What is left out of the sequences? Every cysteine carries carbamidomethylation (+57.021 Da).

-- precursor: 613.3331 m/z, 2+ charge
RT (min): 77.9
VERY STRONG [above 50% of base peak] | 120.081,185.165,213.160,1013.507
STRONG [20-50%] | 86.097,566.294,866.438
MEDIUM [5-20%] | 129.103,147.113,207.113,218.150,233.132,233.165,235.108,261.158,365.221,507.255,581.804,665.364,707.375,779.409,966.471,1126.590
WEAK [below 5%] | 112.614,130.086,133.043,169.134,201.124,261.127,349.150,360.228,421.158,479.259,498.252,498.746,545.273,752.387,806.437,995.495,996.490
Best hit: VLFSNVSNFAK, 0.99
Modifications: none | Chemical formula: C57H88N14O16 | Share of listed intensity explained: 88% | Bonds covered: 10 of 10 | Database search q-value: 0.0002 | Species: Pristionchus pacificus | Neutral mass: 1224.652 Da
Peak labels: 86.097: immonium L/I, 120.081: immonium F, 129.103: y1-H2O, 130.086: y1-NH3, 147.113: y1, 185.165: a2, 201.124: y2-NH3, 207.113: int(FS-CO), 213.160: b2, 218.150: y2, 233.165: int(LF-CO), 235.108: int(FS), 261.158: int(LF), 349.150: int(FSN), 360.228: b3, 365.221: y3, 479.259: y4, 498.252: y9-H2O^2+, 498.746: y9-NH3^2+, 507.255: y9^2+, 566.294: y5, 665.364: y6, 779.409: y7, 866.438: y8, 995.495: y9-H2O, 996.490: y9-H2O isotope, 1013.507: y9, 1126.590: y10

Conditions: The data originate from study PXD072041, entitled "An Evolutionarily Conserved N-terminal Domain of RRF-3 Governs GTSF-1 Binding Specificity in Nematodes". Species in the dataset: Caenorhabditis briggsae and Pristionchus pacificus. Sample conditions: material: whole animals (gravid adults); genotype: wild type; treatment: IgG control (rabbit IgG); time: adult; extract: immunoprecipitation. The enzyme used for digestion was trypsin. Fragmentation by HCD; spectra measured on Q Exactive Plus.